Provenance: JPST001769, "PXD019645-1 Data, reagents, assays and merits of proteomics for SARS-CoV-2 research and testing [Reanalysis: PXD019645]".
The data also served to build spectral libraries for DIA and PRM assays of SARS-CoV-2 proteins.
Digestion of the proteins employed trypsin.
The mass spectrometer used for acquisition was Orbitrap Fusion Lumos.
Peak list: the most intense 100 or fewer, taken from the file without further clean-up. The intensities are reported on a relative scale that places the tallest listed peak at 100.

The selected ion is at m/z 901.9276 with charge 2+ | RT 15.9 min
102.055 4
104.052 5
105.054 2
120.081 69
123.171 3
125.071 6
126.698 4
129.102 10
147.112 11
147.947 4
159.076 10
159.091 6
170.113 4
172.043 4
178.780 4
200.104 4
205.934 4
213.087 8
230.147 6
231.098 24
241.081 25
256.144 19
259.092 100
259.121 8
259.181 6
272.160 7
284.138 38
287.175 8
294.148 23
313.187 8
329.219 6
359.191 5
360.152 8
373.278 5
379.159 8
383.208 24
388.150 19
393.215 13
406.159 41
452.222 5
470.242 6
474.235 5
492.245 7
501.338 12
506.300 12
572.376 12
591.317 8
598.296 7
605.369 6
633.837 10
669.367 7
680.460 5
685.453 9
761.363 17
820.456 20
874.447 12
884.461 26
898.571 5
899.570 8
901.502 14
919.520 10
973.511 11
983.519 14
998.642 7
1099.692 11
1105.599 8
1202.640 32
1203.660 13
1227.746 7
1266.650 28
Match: EEFMPWVSQYLVM[+15.9949]K
Conf.: 99%
Alternative assignments: none
Mass error: -0.7 ppm | Share of listed intensity explained: 68% | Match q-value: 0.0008 | Precursor neutral mass: 1801.841 Da | Stretches of unproven order: P5-W6, S8-Q9
Fragment assignments:
- 147.112: y1
- 294.148: y2
- 393.215: y3
- 506.300: y4
- 669.367: y5
- 884.461: y7
- 983.519: y8
- 1266.650: y10
- 633.837: y10++
- 259.092: b2
- 406.159: b3
- 129.102: y1-H2O
- 230.147: y2-CH4SO
- 329.219: y3-CH4SO
- 820.456: y7-CH4SO
- 919.520: y8-CH4SO
- 1105.599: y9-CH4SO
- 241.081: b2-H2O
- 388.150: b3-H2O
- 102.055: a1
- 231.098: a2
- 256.144: PW-CO internal
- 284.138: PW internal
- 379.159: SQY internal
- 383.208: PWV internal
- 470.242: PWVS internal
- 492.245: SQYL internal
- 598.296: PWVSQ internal
- 761.363: PWVSQY internal
- 104.052: immonium M
- 120.081: immonium F
- 159.091: immonium W